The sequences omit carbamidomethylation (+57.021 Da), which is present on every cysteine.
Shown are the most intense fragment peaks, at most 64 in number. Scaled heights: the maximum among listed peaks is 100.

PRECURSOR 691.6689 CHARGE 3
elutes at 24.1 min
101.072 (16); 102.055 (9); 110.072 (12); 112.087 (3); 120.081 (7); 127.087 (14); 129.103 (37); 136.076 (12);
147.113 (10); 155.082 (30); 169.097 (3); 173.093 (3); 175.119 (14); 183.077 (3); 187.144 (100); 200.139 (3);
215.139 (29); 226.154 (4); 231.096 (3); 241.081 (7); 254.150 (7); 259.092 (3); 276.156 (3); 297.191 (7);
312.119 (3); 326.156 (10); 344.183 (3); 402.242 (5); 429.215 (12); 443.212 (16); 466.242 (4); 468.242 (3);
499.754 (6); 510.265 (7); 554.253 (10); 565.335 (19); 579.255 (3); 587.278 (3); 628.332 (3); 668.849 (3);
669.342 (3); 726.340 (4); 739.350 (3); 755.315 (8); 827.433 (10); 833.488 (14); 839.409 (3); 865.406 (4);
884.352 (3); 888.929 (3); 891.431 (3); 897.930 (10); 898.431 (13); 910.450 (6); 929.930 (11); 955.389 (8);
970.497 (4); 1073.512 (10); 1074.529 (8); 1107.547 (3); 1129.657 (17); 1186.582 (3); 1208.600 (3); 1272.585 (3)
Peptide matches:
1) TLEEEAKTHE(+14.02)AQIQEM(+15.99)R | 25%
2) TLEEE(+14.02)AKTHEAQIQEM(+15.99)R | 5%
3) TLEE(+14.02)EAKTHEAQIQEM(+15.99)R | 5%
Neutral mass: 2071.985 Da
Fragment matches under the best match: [(101.072, "imm. Q"), (102.055, "imm. E"), (110.072, "imm. H"), (112.087, "imm. R-NH3"), (175.119, "y1"), (187.144, "a2"), (215.139, "b2"), (344.183, "b3"), (443.212, "b8-NH3 2+"), (510.265, "internal KTHE(+14.02)"), (579.255, "y4"), (739.350, "b13-NH3 2+"), (827.433, "y7-CH4SO"), (865.406, "y14 2+"), (891.431, "y7"), (897.930, "y15-CH4SO 2+"), (898.431, "y15-CH4SO 2+ isotope"), (929.930, "y15 2+"), (970.497, "y8-CH4SO"), (1107.547, "y9-CH4SO"), (1208.600, "y10-CH4SO"), (1272.585, "y10")]

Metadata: The sample is from Homo sapiens. The sample: strain: 5-8F nasopharyngeal carcinoma cell line; material: cell lysate; health: nasopharyngeal carcinoma; extract: anti-EphA2 co-immunoprecipitate, SDS-PAGE in-gel tryptic digest. The protein sample was treated with trypsin for digestion. Precursors were fragmented using HCD; instrument: Q Exactive.